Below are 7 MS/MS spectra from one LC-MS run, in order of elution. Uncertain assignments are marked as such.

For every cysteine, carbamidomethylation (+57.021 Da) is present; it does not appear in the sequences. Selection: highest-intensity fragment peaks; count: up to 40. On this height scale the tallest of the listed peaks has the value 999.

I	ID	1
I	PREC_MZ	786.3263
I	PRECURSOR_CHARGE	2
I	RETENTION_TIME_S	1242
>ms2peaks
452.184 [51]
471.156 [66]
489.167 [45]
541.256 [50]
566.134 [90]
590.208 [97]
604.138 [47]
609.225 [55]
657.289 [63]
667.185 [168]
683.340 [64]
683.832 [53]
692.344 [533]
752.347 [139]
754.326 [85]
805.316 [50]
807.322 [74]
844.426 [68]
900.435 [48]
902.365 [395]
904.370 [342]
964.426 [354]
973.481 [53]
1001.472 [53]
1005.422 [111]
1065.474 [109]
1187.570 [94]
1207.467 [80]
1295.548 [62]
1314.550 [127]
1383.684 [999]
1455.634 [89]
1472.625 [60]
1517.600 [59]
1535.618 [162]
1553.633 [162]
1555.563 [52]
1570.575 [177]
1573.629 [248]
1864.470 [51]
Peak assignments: {"752.347": "y6", "964.426": "y8 +PD", "1065.474": "y9 +T", "657.289": "y11++ +TM[Oxidation]", "900.435": "y8-CH4SO", "1001.472": "y9-CH4SO", "1295.548": "y11-H2O", "489.167": "b4-H2O", "590.208": "b5-H2O", "754.326": "prec-CH4SO++"}
Proposed sequence: EETM[Oxidation]TPDSEEIM[Oxidation]K (0.90)
Modified residues: oxidation on M4 and oxidation on M12

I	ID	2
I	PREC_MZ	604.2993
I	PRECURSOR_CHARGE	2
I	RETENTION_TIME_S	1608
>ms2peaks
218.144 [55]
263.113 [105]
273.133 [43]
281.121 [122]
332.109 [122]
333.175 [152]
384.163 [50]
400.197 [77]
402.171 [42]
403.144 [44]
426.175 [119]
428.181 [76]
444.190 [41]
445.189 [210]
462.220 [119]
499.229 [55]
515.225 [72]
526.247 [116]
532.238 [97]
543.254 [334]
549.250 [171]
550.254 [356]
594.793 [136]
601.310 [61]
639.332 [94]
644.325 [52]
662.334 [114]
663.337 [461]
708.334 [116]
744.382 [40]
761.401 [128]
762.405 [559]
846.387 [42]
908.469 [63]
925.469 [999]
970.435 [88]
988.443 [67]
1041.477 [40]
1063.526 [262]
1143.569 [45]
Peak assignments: {"762.405": "y7", "925.469": "y8 +Y", "846.387": "b8", "744.382": "y7-H2O"}
Proposed sequence: NAPYGLETQSK (0.45)

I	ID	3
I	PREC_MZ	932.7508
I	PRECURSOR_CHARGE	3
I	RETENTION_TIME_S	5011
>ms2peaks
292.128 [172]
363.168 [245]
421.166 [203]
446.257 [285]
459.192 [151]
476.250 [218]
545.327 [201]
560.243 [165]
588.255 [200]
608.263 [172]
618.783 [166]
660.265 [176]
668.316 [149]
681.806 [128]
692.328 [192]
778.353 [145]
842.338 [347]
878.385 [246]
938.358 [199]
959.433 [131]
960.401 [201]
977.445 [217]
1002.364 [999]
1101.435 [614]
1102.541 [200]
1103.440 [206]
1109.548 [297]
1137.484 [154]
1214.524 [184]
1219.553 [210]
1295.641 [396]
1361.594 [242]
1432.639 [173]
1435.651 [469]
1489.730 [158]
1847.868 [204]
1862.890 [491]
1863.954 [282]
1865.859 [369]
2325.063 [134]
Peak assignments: {"842.338": "y7", "1002.364": "y8 +C", "1101.435": "y9 +V", "1214.524": "y10 +L", "1361.594": "y11 +F", "1432.639": "y12 +A", "363.168": "b3 +AQY", "476.250": "b4 +I", "692.328": "b6 +TD", "878.385": "b8 +GE", "977.445": "b9 +V", "1137.484": "b10 +C", "1435.651": "b13 +VQA", "959.433": "b9-H2O", "1219.553": "b11-NH3"}
Proposed sequence: AQYITDGEVCVQAFLVCCTEM[Oxidation]ASK (0.99)
Modified residues: oxidation on M21
Likely interfering peptide: GYAEFSVDQASYVALDK (2+), giving b3 292.128, y4 446.257, y5 545.327, y10 1109.548, y12 1295.641

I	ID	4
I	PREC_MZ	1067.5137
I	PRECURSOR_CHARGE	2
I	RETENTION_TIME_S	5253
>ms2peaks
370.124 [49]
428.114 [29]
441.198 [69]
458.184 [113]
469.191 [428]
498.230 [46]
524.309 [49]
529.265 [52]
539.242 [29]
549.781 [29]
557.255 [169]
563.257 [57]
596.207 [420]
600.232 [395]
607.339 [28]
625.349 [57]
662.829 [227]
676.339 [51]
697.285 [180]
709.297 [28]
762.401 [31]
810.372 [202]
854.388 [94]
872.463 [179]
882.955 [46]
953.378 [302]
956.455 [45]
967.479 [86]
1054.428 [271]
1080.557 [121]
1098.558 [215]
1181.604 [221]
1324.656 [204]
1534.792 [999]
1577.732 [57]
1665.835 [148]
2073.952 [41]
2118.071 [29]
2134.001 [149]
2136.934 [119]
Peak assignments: {"563.257": "y4", "676.339": "y5 +I", "872.463": "y7 +PV", "1098.558": "y9 +PE", "549.781": "y9++", "1324.656": "y11 +PE", "662.829": "y11++", "1534.792": "y13 +PL", "1665.835": "y14 +M", "882.955": "y15++ +V", "370.124": "b3 +[Gln->pyro-Glu]-QEE", "469.191": "b4 +V", "600.232": "b5 +M", "697.285": "b6 +P", "810.372": "b7 +L", "1080.557": "y9-H2O", "441.198": "a4", "2134.001": "prec"}
Proposed sequence: [Gln->pyro-Glu]-QEEVMPLPEPEPVIECVR (0.99)
Modified residues: cyclisation to pyroglutamate on the N-terminus

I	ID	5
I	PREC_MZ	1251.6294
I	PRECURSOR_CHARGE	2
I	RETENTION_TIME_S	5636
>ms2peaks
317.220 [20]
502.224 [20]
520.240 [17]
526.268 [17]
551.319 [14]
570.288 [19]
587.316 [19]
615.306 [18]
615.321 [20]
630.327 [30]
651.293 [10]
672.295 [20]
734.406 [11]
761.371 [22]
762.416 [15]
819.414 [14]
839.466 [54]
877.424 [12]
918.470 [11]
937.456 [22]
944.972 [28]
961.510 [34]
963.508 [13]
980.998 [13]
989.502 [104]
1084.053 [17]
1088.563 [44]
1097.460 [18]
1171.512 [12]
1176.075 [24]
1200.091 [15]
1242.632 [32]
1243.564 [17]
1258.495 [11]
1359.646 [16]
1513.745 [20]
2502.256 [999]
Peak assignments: {"551.319": "y4", "1088.563": "y9", "1513.745": "y14", "615.321": "b6", "819.414": "b8 +FG", "989.502": "b10 +GL", "734.406": "y6-NH3", "526.268": "b5-H2O", "1242.632": "prec-H2O++", "2502.256": "prec"}
Proposed sequence: EGMILAFGGLPGDGVSYSSIQYLK (0.60)

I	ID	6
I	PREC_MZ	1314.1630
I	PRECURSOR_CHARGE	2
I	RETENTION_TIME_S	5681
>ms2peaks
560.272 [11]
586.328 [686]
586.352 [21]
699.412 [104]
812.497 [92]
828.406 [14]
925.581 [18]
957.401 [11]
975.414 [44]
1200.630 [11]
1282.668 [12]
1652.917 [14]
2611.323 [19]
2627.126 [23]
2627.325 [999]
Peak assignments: {"586.328": "y6", "699.412": "y7 +I", "812.497": "y8 +L", "925.581": "y9 +I", "1652.917": "y16", "975.414": "b8", "560.272": "b5-H2O", "957.401": "b8-H2O", "2627.325": "prec"}
Proposed sequence: TEFLSSYM[Oxidation]PSTVDDIILIPGSLGR (0.60)

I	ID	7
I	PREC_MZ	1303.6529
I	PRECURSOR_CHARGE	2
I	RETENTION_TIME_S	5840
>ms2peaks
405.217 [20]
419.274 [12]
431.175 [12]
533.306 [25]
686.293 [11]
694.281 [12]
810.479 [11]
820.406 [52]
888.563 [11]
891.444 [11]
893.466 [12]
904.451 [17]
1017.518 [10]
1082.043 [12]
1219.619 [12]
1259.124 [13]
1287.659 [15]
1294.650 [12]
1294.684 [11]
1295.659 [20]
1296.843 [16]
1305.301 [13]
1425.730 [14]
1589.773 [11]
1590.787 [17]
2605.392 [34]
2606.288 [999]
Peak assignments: {"533.306": "y5", "820.406": "y8 +SEA", "891.444": "y9 +A", "1589.773": "y15", "1017.518": "b10", "1294.650": "prec-H2O++", "2606.288": "prec", "1590.787": "y15 M+1"}
Proposed sequence: IYAVGVGDIEDELNNLASEASTVAR (0.60)

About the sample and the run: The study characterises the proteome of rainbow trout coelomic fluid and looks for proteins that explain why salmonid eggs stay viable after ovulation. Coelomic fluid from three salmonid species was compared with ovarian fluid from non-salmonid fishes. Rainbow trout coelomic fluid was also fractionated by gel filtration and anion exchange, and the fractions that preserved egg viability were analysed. Enzyme used for proteolysis: trypsin. These spectra were measured on timsTOF Pro.